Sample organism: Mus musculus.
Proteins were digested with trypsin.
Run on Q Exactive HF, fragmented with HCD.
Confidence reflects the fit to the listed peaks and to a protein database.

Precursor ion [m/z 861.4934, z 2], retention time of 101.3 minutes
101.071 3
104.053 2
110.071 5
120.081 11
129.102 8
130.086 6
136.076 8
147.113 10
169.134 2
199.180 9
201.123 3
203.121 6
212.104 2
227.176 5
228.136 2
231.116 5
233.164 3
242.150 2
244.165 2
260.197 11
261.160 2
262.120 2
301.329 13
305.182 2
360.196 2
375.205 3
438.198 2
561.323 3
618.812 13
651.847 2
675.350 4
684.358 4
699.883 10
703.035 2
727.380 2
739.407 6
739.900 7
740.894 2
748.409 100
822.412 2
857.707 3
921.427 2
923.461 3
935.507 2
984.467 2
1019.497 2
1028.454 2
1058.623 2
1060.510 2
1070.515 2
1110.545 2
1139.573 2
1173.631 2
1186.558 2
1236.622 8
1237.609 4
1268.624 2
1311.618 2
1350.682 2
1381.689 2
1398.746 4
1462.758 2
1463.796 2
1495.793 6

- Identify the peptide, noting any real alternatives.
    LIPPQDILRDVSDLK (prob. 99%)

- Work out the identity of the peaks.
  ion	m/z
imm(Q)	101.071
y1-18	129.102
y1-17	130.086
y1	147.113
a2	199.180
b2	227.176
y2	260.197
int. PPQD	438.198
y5	561.323
y12^2	699.883
y13-18^2	739.407
y13-17^2	739.900
y13^2	748.409
y9	1058.623
y12	1398.746

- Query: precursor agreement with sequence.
  The m/z should be 861.4934 in theory, so the error is -0.1 ppm.

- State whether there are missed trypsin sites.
  Yes; the enzyme missed 1, after R9.

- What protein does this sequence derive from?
  Exocyst complex component 4 (Exoc4, O35382), residues 695 to 709.

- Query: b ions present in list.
  b2.